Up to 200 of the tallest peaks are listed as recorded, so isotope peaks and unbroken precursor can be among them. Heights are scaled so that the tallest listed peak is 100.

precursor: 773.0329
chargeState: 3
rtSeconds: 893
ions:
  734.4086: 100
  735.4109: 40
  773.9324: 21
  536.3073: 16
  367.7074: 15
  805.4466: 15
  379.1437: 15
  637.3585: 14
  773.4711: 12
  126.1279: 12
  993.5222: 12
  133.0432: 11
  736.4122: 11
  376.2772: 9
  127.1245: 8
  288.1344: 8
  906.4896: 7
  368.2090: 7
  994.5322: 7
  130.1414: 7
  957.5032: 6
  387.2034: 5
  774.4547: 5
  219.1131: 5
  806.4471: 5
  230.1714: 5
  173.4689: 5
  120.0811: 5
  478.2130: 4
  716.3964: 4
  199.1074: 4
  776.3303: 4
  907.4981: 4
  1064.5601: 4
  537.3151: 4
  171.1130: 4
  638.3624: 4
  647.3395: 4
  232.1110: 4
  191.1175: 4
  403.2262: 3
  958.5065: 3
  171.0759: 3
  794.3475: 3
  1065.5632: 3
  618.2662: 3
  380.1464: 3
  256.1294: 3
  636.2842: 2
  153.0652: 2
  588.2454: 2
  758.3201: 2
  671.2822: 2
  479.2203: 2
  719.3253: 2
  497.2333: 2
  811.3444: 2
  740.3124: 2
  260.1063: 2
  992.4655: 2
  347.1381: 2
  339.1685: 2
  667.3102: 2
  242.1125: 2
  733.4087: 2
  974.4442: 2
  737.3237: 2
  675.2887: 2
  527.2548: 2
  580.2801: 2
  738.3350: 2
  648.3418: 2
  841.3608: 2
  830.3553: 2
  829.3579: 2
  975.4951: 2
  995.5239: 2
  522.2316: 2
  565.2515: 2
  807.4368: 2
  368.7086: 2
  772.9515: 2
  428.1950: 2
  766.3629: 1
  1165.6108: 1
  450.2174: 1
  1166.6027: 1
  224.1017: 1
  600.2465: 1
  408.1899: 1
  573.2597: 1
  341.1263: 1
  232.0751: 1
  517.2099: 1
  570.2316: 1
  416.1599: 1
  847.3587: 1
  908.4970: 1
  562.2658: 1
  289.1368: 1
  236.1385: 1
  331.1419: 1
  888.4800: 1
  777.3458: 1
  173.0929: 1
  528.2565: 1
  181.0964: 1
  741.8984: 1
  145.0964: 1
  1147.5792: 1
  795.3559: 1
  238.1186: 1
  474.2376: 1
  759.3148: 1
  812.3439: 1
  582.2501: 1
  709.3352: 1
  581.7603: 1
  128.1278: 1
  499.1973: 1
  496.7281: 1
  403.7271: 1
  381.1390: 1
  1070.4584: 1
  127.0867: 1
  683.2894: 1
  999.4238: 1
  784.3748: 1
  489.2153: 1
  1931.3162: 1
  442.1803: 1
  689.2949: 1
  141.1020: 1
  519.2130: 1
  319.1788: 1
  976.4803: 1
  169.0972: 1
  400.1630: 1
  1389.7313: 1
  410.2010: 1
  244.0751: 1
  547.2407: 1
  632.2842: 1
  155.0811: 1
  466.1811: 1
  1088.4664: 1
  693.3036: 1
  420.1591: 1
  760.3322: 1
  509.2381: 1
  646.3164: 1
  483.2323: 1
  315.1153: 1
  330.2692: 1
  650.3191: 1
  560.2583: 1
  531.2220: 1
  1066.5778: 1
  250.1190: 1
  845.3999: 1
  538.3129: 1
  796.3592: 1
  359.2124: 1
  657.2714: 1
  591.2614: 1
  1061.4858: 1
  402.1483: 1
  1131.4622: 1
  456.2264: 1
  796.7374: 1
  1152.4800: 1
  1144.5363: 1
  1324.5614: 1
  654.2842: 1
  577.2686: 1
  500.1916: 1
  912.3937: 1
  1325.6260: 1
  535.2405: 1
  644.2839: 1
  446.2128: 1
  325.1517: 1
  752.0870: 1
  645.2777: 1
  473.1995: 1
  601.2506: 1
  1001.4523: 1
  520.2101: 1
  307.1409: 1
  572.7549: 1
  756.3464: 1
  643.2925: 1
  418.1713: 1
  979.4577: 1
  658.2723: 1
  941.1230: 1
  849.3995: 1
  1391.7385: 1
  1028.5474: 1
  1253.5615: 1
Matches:
#1 FAC[+57.0215]VSATGPTC[+57.0215]TASTAPTC[+57.0215]K[+229.1629] [firm]
Mods: carbamidomethylation on C3, carbamidomethylation on C11, carbamidomethylation on C19 and a TMT 6/10/11-plex tag on K20 | Calculated monoisotopic mass: 2316.0751 Da | Precursor error: +0.8 ppm | Bond coverage: 17 of 19 | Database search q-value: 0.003 | Organism: Chlamydomonas reinhardtii | Order taken from the database: F1-A2, P9-T10
Marked peaks: y4 = 734.4086 | y4 M+1 = 735.4109 | y2 = 536.3073 | y4^2 = 367.7074 | y5 = 805.4466 | b3 = 379.1437 | y3 = 637.3585 | reporter ion = 126.1279 | y7 = 993.5222 | immonium C(cam) = 133.0432 | y4 M+2 = 736.4122 | y1 = 376.2772 | reporter ion = 127.1245 | y6 = 906.4896 | y4^2 M+1 = 368.2090 | y7 M+1 = 994.5322 | reporter ion = 130.1414 | b2 = 219.1131 | y5 M+1 = 806.4471 | whole tag = 230.1714 | immonium F = 120.0811 | b4 = 478.2130 | y4-H2O = 716.3964 | int. PT = 199.1074 | b8-H2O = 776.3303 | y6 M+1 = 907.4981 | y8 = 1064.5601 | y2 M+1 = 537.3151 | int. PT-CO = 171.1130 | y3 M+1 = 638.3624 | int. C[+57.0215]V-CO = 232.1110 | a2 = 191.1175 | y5^2 = 403.2262 | b8 = 794.3475 | y8 M+1 = 1065.5632 | b6-H2O = 618.2662 | b3 M+1 = 380.1464 | int. TGP = 256.1294 | b6 = 636.2842 | b4 M+1 = 479.2203 | b7-H2O = 719.3253 | int. C[+57.0215]V = 260.1063 | b10 = 992.4655 | int. C[+57.0215]VS = 347.1381 | b10-H2O = 974.4442 | b7 = 737.3237 | b5 = 565.2515 | y4^2 M+2 = 368.7086 | y9 = 1165.6108 | a4 = 450.2174 | int. AC[+57.0215] = 232.0751 | int. GPTC[+57.0215] = 416.1599 | y6 M+2 = 908.4970 | int. AC[+57.0215]V = 331.1419 | y6-H2O = 888.4800 | int. AT = 173.0929 | int. PT-H2O = 181.0964 | int. AT-CO = 145.0964 | b8 M+1 = 795.3559 | int. TGP-H2O = 238.1186 | a7 = 709.3352 | reporter ion = 128.1278 | y5^2 M+1 = 403.7271 | int. GP-CO = 127.0867 | int. AP-CO = 141.1020 | y3^2 = 319.1788 | int. AP = 169.0972 | b5-H2O = 547.2407 | int. GP = 155.0811 | int. PTC[+57.0215]TA = 531.2220 | b8 M+2 = 796.3592 | b11 = 1152.4800 | b13 = 1324.5614 | y10 = 1325.6260

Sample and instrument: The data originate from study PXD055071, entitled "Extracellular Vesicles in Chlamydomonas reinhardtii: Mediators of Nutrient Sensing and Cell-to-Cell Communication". The sample was sourced from Chlamydomonas reinhardtii. Sample details: material: extracellular vesicles from culture medium. For digestion, trypsin was used. Instrument and fragmentation method: Orbitrap Fusion, HCD.